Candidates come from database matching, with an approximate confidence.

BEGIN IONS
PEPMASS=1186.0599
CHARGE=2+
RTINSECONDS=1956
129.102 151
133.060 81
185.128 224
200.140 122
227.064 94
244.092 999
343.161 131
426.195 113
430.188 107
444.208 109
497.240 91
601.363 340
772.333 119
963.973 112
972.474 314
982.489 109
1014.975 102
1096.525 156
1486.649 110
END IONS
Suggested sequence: DQVTAQEIFQDNHEDGPTAKK (90%)
Mods: none | Molecular formula: C100H155N29O38 | Explained intensity: 76% | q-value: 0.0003 | Neutral mass: 2370.105 Da | Stretches of unproven order: D1-Q2, A5-E7, I8-D11, H13-D15, G16-K21
Peak identities:
129.10: y1-H2O
200.14: internal AK
227.06: b2-NH3
244.09: b2
343.16: b3
426.20: b4-H2O
430.19: internal TAQE
444.21: b4
497.24: b5-H2O
601.36: y6
772.33: b7
982.49: y9
1014.98: y18²⁺
1096.53: y10

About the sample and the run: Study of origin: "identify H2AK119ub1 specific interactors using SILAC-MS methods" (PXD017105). Organism(s): Homo sapiens. The sample: strain: HEK293T; material: nuclear extract pull-down; extract: mononucleosome pull-down, in-gel digest; bait: H2AK119ub1 mononucleosome and unmodified H2A mononucleosome mixed. The digesting enzyme was trypsin. Instrument: Q Exactive; fragmentation: HCD.